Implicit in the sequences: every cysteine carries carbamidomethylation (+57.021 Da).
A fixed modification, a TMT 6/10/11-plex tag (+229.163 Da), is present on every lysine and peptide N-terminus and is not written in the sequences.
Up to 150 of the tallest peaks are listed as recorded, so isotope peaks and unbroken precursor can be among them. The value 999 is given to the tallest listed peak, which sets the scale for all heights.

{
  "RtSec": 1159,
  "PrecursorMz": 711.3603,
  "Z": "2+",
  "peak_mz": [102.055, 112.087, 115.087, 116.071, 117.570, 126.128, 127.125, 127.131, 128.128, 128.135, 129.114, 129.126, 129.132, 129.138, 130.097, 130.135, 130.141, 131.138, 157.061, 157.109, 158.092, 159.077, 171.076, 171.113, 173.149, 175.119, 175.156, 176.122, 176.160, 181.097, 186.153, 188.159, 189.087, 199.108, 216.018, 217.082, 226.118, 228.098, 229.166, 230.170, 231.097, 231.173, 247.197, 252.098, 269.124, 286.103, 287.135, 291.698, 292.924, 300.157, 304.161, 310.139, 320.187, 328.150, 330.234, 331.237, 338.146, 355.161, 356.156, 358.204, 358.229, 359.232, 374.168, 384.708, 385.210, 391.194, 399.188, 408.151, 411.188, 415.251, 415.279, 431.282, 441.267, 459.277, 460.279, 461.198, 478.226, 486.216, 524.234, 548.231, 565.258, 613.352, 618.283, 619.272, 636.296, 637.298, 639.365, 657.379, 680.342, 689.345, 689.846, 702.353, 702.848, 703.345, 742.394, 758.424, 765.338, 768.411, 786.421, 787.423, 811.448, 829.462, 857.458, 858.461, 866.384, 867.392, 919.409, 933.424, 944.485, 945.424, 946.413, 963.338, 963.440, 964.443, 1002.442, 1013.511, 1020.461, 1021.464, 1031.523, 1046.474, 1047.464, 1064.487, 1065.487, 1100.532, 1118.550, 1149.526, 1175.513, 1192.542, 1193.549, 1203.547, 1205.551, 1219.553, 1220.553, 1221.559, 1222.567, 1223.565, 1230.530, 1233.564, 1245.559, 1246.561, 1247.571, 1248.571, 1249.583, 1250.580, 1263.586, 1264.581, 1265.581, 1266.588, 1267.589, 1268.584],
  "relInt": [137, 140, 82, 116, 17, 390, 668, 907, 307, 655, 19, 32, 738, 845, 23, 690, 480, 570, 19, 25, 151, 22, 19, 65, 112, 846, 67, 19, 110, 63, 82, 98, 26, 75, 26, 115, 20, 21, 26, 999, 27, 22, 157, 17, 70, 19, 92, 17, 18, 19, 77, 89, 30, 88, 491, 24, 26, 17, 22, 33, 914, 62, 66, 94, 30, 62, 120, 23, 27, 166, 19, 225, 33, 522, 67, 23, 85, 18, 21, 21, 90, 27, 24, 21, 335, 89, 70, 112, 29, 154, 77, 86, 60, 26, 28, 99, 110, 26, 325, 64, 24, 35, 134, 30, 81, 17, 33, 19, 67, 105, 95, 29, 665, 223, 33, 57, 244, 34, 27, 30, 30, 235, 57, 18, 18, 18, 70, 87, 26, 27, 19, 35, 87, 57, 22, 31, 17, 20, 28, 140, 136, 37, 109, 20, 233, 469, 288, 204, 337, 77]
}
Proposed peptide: QTPTEASSSER
P(correct): 0.99
Calculated monoisotopic mass: 1420.6997 Da; Precursor error: +4.5 ppm; Explained intensity: 75%; Cleavages seen: 10 of 10; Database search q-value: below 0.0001; Protein's organism: Mus musculus; Precursor neutral mass: 1420.706 Da; Order not shown by the fragments: none
Peak identities:
175.12 → y1
304.16 → y2
391.19 → y3
478.23 → y4
565.26 → y5
636.30 → y6
765.34 → y7
866.38 → y8
963.44 → y9
1064.49 → y10
358.23 → b1
459.28 → b2
657.38 → b4
786.42 → b5
857.46 → b6
944.49 → b7
1031.52 → b8
1118.55 → b9
157.11 → y1-H2O
158.09 → y1-NH3
287.14 → y2-NH3
374.17 → y3-NH3
461.20 → y4-NH3
548.23 → y5-NH3
618.28 → y6-H2O
619.27 → y6-NH3
310.14 → y6-NH3(2+)
945.42 → y9-H2O
946.41 → y9-NH3
1046.47 → y10-H2O
1047.46 → y10-NH3
524.23 → y10-NH3(2+)
441.27 → b2-H2O
639.37 → b4-H2O
768.41 → b5-H2O
1013.51 → b8-H2O
330.23 → a1
431.28 → a2
758.42 → a5
829.46 → a6
702.35 → parent-H2O(2+)
159.08 → AS internal
171.11 → TP-CO internal
181.10 → TP-H2O internal
189.09 → SE-CO internal
199.11 → TP internal
217.08 → SE internal
231.10 → TE internal
300.16 → TPT internal
328.15 → PTE internal
399.19 → PTEA internal
102.06 → immonium E
112.09 → immonium R-NH3
129.11 → immonium R
230.17 → intact tag
126.13 → reporter ion
127.13 → reporter ion
127.13 → reporter ion
128.13 → reporter ion
128.14 → reporter ion
129.13 → reporter ion
129.13 → reporter ion
129.14 → reporter ion
130.14 → reporter ion
130.14 → reporter ion
131.14 → reporter ion
176.12 → y1 isotope
231.17 → intact tag isotope
331.24 → a1 isotope
359.23 → b1 isotope
460.28 → b2 isotope
637.30 → y6 isotope
787.42 → b5 isotope
858.46 → b6 isotope
867.39 → y8 isotope
964.44 → y9 isotope
1065.49 → y10 isotope

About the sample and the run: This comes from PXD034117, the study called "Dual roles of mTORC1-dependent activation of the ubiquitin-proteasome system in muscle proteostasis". Sample: Mus musculus. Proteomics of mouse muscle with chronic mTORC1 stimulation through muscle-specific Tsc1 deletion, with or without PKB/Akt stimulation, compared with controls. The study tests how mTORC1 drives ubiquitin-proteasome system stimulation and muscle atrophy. Experimental condition: material: skeletal muscle. The proteins had been digested by trypsin. These spectra were measured on Q Exactive HF.